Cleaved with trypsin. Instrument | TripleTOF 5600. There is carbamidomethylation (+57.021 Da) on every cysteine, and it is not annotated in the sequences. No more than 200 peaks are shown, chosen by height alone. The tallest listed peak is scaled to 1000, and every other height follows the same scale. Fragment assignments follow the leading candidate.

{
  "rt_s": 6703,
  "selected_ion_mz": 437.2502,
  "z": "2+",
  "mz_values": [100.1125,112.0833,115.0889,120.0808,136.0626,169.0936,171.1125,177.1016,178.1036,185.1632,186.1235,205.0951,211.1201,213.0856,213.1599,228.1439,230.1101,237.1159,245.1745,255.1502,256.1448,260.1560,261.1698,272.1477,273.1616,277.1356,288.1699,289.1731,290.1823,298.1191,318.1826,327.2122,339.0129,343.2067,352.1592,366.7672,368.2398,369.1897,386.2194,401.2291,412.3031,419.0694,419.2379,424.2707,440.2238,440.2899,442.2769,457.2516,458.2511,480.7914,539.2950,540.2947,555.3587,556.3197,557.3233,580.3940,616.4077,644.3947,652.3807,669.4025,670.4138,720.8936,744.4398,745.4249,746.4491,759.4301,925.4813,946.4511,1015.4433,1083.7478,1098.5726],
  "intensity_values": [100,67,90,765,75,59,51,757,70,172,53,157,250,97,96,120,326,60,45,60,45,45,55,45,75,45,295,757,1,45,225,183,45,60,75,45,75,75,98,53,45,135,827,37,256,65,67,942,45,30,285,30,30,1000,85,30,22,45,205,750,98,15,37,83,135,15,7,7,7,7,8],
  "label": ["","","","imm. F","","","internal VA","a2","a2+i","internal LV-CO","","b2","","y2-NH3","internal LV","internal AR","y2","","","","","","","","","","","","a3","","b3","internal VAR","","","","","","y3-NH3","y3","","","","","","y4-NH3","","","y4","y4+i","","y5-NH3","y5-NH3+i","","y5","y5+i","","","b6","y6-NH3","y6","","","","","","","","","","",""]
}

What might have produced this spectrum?
GFLVARPN
Assignment confidence: 0.99

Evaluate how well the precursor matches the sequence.
Since the calculated m/z is 437.2507, the error works out to -1.1 ppm.

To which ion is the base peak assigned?
Ion: y5. m/z: 556.3197. Corresponds to the last 5 residues (VARPN), charge 1+.